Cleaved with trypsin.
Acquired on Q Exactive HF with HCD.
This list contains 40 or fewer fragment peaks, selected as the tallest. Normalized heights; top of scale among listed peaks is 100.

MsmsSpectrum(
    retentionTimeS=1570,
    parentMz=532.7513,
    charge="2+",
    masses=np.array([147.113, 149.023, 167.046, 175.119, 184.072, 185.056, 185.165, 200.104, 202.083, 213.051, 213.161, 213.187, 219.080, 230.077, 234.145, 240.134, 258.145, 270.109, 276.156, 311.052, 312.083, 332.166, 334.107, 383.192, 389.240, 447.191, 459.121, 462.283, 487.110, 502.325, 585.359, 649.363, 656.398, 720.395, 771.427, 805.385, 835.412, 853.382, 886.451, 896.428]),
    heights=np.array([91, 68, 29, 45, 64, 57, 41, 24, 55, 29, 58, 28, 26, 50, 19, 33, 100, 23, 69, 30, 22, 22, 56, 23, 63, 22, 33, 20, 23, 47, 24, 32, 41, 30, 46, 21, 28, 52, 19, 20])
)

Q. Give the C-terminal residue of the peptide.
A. K (lysine).

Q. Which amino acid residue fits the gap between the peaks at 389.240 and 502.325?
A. Gap: 113.085 | Match: leucine or isoleucine (L/I) | Residue mass: 113.084

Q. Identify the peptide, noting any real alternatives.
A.
1. NDDAM(+15.99)LIEK [99%]

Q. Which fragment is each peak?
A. 147.113: y1 | 276.156: y2 | 389.240: y3 | 502.325: y4 | 649.363: y5 | 720.395: y6 | 835.412: y7 | 230.077: b2 | 258.145: y2-H2O | 585.359: y5-CH4SO | 656.398: y6-CH4SO | 771.427: y7-CH4SO | 886.451: y8-CH4SO | 213.051: b2-NH3 | 202.083: a2 | 332.166: AM(+15.99)L internal | 334.107: DAM(+15.99) internal | 447.191: DAM(+15.99)L internal

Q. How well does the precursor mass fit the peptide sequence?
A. The expected m/z is 532.7501, making the error +2.3 ppm.

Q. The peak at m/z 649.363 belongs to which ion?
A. It is y5 at m/z 649.363: the last 5 residues (MLIEK), charge 1+.

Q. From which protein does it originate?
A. Methylcrotonoyl-CoA carboxylase subunit alpha, mitochondrial (MCCC1, Q96RQ3), residues 240 to 248.

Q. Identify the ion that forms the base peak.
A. m/z 258.145 is due to y2-H2O, that is, the last 2 residues (EK), charge 1+ after loss of water.